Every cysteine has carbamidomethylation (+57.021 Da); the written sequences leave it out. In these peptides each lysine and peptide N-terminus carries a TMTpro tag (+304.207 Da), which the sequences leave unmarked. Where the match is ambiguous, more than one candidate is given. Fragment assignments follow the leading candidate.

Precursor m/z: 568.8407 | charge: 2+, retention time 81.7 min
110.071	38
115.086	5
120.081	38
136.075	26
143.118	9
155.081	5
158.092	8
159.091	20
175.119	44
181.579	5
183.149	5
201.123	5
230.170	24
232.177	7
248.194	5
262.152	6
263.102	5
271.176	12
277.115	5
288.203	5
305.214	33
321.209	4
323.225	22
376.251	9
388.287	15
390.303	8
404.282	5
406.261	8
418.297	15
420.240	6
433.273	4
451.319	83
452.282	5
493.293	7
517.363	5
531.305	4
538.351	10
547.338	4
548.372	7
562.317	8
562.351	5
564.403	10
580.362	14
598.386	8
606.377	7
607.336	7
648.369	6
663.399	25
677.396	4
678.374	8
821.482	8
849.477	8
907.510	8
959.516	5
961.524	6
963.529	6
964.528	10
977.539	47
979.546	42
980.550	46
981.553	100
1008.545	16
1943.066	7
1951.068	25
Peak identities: {"y1": 175.119, "y2": 288.203, "y4": 531.305, "b1": 406.261, "b2": 493.293, "b3": 606.377, "b4": 663.399, "b5": 849.477, "y1-NH3": 158.092, "y2-NH3": 271.176, "a5": 821.482, "W immonium": 159.091, "whole tag": 305.214}
Assignment: TSIGWLR (0.98)
Mods: only the fixed ones
Calculated mass: 1135.6674 Da
Precursor error: -0.5 ppm
Bonds covered: 6 of 6
Observed mass: 1135.667 Da
Order taken from the database: none

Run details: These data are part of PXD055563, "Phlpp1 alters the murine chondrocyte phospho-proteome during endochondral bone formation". Organism(s): Mus musculus. The protease used was trypsin. Note that the instrument was Orbitrap Fusion Lumos.